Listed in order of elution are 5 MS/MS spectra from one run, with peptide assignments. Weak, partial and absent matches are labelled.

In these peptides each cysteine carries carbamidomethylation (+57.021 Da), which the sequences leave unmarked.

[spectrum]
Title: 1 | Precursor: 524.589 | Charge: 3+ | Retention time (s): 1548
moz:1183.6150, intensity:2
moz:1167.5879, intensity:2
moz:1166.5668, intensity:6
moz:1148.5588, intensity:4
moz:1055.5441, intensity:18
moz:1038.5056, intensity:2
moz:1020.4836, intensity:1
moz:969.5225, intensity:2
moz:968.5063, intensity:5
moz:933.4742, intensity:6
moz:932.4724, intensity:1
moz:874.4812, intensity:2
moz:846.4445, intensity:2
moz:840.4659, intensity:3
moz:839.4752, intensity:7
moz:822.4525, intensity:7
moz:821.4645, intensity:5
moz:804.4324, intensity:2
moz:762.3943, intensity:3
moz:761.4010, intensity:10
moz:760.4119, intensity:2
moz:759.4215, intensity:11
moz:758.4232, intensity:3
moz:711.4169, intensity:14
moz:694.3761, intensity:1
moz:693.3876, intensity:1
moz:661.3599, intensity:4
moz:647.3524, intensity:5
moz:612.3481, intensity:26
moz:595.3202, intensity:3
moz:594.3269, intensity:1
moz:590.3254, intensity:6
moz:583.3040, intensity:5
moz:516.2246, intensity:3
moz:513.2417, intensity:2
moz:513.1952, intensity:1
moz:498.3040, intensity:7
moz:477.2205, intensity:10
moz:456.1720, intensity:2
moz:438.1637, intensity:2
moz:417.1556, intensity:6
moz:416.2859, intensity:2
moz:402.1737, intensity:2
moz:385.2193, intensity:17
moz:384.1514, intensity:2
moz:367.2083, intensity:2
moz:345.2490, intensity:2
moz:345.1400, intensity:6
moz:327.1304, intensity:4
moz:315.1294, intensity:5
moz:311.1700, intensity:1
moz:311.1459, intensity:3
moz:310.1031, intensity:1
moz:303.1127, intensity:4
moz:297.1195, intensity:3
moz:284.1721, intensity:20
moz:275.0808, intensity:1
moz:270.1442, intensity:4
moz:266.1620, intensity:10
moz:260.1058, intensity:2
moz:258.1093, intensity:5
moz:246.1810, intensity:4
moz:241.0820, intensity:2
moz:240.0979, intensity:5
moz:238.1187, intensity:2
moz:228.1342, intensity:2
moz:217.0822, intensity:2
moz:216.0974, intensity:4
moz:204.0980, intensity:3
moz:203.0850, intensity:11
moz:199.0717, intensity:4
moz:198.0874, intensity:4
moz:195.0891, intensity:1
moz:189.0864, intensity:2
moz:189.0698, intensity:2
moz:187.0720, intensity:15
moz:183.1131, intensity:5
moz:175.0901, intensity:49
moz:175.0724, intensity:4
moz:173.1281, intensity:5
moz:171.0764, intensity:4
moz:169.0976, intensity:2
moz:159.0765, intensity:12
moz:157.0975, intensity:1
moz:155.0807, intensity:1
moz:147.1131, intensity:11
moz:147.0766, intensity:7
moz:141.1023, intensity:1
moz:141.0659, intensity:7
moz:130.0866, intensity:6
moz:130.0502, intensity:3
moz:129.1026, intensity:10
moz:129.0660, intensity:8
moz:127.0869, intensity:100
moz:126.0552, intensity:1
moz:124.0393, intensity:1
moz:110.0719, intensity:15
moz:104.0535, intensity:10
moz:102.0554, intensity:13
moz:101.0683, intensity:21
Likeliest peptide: AMGEQSEQVNLTHK
Assignment confidence: confident
Alternatives: nothing close
Source protein: Phosphatase/nucleotidase (TPE_0660, S6A320); Protein positions: 42-55
Peak labels: 175.09 a2, 612.35 y5, 284.17 y2, 1055.54 y9, 385.22 y3, 110.07 imm. H, 711.42 y6, 102.06 imm. E, 147.11 y1, 203.09 b2, 266.16 y2-H2O, 104.05 imm. M, 129.10 y1-H2O, 839.48 y7, 498.30 y4, 822.45 y7-NH3, 130.09 y1-NH3, 345.14 internal-EQS, 583.30 y10-H2O 2+, 315.13 internal-GEQ, 821.46 y7-H2O, 327.13 internal-EQS-H2O, 297.12 internal-GEQ-H2O, 595.32 y5-NH3, 367.21 y3-H2O, 260.11 b3, 1183.62 y10
Likely co-fragmented peptide: SSLNCAAVVK (2+, m/z 524.78): 175.07 b2, 246.18 y2, 345.25 y3, 416.29 y4, 647.35 y6, 761.40 y7, 874.48 y8

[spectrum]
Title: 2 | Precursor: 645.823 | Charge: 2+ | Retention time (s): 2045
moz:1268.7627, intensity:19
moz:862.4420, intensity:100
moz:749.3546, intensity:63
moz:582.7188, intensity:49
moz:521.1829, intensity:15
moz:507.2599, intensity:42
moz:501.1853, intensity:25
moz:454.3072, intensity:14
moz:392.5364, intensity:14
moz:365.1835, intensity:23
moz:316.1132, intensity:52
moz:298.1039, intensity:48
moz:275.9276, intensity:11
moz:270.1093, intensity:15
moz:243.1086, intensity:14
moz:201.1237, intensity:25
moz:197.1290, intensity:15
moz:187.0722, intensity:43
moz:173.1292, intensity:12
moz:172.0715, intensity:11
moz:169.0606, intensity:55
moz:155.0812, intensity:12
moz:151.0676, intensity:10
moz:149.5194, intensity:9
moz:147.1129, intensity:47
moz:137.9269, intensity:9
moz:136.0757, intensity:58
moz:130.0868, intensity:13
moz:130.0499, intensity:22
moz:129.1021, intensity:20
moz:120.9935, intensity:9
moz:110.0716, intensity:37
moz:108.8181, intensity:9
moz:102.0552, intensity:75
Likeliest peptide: EGEILNQCSLK
Assignment confidence: confident
Alternatives: nothing close
Source protein: Type IV pilus assembly PilZ (TPE_1488, S6A009); Protein positions: 177-187
Peak labels: 862.44 y7, 102.06 a1, 749.35 y6, 169.06 b2-H2O, 316.11 b3, 298.10 b3-H2O, 147.11 y1, 187.07 b2, 507.26 y4, 201.12 internal-SL, 129.10 y1-H2O, 243.11 internal-NQ, 130.09 y1-NH3, 173.13 internal-SL-CO

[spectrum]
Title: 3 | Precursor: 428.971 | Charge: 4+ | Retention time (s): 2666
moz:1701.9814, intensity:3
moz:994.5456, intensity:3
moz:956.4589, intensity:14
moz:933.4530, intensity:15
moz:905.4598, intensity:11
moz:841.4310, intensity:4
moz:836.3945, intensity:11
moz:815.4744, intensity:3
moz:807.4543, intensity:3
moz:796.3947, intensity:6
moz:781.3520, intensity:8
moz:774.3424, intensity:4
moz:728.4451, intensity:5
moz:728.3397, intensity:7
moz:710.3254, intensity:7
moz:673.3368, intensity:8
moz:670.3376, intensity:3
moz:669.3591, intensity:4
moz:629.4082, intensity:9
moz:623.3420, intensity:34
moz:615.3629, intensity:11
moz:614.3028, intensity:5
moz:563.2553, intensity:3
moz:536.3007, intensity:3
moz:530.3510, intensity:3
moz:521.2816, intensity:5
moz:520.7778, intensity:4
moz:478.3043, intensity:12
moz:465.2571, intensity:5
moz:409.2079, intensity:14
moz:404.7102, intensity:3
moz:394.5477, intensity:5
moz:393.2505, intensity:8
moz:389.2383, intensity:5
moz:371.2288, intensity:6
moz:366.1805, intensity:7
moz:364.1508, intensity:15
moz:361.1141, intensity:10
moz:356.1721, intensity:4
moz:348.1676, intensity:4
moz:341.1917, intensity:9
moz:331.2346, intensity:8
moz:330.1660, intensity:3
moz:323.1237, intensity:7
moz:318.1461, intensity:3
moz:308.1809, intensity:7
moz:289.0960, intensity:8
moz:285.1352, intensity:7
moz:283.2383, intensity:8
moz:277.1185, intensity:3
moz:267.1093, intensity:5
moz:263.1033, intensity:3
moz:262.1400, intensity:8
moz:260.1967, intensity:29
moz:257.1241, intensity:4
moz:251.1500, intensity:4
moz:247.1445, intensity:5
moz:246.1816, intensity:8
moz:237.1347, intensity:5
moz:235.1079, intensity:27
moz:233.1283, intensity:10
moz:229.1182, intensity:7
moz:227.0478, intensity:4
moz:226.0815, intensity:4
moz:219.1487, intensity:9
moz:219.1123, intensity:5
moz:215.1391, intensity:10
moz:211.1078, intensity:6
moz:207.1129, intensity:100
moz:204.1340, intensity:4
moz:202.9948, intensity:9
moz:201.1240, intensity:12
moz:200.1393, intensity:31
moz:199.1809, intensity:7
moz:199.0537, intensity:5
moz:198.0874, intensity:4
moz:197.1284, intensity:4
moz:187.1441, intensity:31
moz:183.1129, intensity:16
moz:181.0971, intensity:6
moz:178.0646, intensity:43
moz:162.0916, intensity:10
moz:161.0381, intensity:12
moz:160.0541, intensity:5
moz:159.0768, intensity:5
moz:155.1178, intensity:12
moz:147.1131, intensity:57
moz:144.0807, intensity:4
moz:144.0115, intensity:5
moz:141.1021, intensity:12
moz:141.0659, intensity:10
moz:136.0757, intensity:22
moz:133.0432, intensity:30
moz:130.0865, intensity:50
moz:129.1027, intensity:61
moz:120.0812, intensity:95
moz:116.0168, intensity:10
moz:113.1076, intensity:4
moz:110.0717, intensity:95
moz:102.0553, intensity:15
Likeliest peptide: CQPYGLHEVHVFVK
Assignment confidence: fairly confident
Alternatives: nothing close
Source protein: Small ribosomal subunit protein uS11 (rpsK, S6A977); Protein positions: 71-84
Peak labels: 110.07 imm. H, 120.08 imm. F, 129.10 y1-H2O, 147.11 y1, 130.09 y1-NH3, 133.04 a1, 136.08 imm. Y, 102.06 imm. E, 246.18 y2, 289.10 b2, 393.25 y3, 728.45 y6, 197.13 y3 2+, 318.15 internal-PYG, 994.55 y8
Likely co-fragmented peptide: LTIDLNWSHGK (3+, m/z 428.56): 204.13 y2, 215.14 b2, 341.19 y3, 614.30 y5, 841.43 y7, 956.46 y8

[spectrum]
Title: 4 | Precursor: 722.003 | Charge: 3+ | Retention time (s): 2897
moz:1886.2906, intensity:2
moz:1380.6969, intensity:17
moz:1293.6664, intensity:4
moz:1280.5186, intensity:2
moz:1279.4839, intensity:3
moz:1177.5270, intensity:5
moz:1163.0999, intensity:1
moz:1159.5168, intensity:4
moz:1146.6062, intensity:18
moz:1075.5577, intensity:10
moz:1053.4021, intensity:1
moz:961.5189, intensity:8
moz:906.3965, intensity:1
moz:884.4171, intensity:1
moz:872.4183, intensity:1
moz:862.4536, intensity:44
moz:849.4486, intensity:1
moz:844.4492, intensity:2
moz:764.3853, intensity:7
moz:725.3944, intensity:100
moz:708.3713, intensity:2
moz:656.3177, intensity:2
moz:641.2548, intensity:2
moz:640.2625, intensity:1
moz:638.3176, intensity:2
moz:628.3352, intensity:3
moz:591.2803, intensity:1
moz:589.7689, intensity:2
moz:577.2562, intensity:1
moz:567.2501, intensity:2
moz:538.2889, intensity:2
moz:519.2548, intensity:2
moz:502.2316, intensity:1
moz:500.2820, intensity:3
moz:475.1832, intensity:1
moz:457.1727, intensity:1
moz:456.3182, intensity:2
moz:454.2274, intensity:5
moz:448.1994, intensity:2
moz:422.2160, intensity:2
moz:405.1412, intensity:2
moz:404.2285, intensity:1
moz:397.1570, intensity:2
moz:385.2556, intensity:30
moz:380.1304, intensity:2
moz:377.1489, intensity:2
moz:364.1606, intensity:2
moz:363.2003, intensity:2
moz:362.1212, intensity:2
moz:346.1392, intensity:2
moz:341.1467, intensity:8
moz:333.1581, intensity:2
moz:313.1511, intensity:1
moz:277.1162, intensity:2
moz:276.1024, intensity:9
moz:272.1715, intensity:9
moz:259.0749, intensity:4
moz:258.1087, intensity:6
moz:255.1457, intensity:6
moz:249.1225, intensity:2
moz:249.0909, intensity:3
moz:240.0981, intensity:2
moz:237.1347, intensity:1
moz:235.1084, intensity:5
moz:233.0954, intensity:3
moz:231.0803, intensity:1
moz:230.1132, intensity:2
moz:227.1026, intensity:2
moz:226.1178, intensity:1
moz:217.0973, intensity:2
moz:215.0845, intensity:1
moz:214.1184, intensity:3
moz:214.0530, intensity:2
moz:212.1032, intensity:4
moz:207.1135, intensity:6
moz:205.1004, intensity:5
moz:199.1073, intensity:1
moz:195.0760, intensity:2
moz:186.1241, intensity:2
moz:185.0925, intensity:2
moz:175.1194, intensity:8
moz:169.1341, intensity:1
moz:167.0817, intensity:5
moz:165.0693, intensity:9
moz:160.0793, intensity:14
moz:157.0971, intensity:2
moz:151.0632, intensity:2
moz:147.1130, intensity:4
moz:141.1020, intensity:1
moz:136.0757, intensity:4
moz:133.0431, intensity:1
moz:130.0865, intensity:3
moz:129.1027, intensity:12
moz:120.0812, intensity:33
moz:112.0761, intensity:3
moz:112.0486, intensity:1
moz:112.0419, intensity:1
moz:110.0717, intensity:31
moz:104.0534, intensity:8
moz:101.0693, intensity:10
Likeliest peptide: MTM[+15.9949]QEFSFANVHPQDLPR
Assignment confidence: leaning
Alternatives: M[+15.9949]TMQEFSFANVHPQDLPR - doubtful
Localization is not certain.
Source protein: Carbon starvation protein CstA (TPE_1676, S6A0F6); Protein positions: 213-230
Peak labels under the best match: 725.39 y6, 862.45 y7, 120.08 imm. F, 110.07 imm. H, 385.26 y3, 1146.61 y10, 1380.70 y12, 101.07 imm. Q, 1075.56 y9, 272.17 y2, 276.10 internal-M[+15.9949]Q, 175.12 y1, 341.15 internal-PQD, 104.05 imm. M, 961.52 y8, 764.39 y13 2+, 255.15 y2-NH3, 258.11 internal-QE, 207.11 internal-FS-CO, 205.10 a2, 235.11 internal-FS, 454.23 internal-PQDL, 1293.67 y11, 249.09 internal-TM[+15.9949], 233.10 b2, 214.12 internal-NV, 628.34 y5, 500.28 y4, 230.11 internal-QE-CO, 380.13 b3, 377.15 internal-TM[+15.9949]Q, 362.12 b3-H2O, 844.45 y7-H2O, 240.10 internal-QE-H2O, 217.10 internal-FS-H2O, 405.14 internal-M[+15.9949]QE, 333.16 internal-FAN, 708.37 y6-NH3, 538.29 y9 2+, 249.12 internal-EF-CO, 277.12 internal-EF, 422.22 internal-ANVH, 186.12 internal-NV-CO, 363.20 y6 2+, 884.42 y15-NH3 2+, 215.08 b2-H2O, 226.12 internal-PQ, 231.08 internal-TM[+15.9949]-H2O, 237.13 internal-VH

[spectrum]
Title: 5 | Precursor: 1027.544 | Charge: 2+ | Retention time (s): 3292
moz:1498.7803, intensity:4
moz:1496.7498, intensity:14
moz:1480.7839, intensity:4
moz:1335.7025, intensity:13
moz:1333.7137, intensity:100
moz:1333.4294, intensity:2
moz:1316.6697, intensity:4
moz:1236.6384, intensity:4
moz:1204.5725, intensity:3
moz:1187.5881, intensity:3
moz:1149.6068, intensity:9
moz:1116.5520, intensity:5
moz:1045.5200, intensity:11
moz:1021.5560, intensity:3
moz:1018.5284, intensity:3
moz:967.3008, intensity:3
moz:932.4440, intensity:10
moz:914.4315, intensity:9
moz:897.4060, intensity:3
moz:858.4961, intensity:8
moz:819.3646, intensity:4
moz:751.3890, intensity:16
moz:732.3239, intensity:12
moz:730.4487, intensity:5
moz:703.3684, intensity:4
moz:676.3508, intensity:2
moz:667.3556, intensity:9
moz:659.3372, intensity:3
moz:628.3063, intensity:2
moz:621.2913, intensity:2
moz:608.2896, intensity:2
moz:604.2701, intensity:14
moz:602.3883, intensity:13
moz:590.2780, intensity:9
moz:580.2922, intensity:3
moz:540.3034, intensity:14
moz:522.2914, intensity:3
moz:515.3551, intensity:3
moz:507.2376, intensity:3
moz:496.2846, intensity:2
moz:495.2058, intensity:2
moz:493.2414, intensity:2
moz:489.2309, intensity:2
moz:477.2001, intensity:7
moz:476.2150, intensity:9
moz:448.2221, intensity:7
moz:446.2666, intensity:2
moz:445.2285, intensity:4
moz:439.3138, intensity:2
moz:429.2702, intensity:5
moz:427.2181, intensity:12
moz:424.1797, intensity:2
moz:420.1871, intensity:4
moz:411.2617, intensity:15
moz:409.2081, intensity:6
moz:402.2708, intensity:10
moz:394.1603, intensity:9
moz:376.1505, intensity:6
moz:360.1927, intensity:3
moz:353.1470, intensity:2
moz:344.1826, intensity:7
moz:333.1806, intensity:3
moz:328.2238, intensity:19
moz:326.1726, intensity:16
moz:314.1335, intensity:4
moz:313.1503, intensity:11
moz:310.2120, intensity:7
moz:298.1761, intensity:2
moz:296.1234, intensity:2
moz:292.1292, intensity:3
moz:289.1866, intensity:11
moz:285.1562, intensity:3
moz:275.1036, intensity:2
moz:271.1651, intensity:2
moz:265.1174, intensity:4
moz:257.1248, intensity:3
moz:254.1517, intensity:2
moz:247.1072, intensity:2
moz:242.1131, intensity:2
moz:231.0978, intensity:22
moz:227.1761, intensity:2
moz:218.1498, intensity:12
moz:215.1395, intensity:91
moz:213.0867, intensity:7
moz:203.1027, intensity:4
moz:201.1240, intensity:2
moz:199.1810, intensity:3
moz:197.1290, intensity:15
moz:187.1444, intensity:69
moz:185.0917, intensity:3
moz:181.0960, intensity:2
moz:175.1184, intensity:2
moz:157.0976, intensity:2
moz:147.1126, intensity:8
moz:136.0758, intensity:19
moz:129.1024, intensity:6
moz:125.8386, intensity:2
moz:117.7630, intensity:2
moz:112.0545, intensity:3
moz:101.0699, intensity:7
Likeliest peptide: TLLTEYPSGAYQQSLLAAK
Assignment confidence: confident
Alternatives: nothing close
Source protein: Aminotransferase (TPE_1960, S6A8U4); Protein positions: 316-334
Peak labels: 1333.71 y13, 215.14 b2, 187.14 a2, 231.10 internal-TE, 328.22 b3, 136.08 imm. Y, 326.17 internal-LTE-H2O, 197.13 b2-H2O, 411.26 b4-H2O, 1496.75 y14, 604.27 internal-PSGAYQ, 540.30 b5-H2O, 602.39 y6, 218.15 y2, 289.19 y3, 313.15 internal-PSGA, 402.27 y4, 476.22 internal-PSGAY, 1149.61 y11, 394.16 internal-TEY, 667.36 y13 2+, 858.50 y8, 147.11 y1, 310.21 b3-H2O, 344.18 internal-LTE, 101.07 imm. Q, 477.20 internal-EYPS, 213.09 internal-TE-H2O, 376.15 internal-TEY-H2O, 129.10 y1-H2O, 429.27 b4, 730.45 y7, 1316.67 y13-NH3, 703.37 b6-H2O, 1236.64 y12, 203.10 internal-TE-CO, 420.19 internal-YQQ, 515.36 y5, 1021.56 y9, 185.09 internal-PS, 1018.53 precursor-H2O 2+, 292.13 internal-YQ, 257.12 internal-QQ, 199.18 internal-LL-CO, 227.18 internal-LL, 242.11 internal-PSG, 157.10 internal-PS-CO, 201.12 y2-NH3

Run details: Sample conditions: organism: Treponema pedis; material: cell pellet. Proteolysis: trypsin. Spectra from Q Exactive.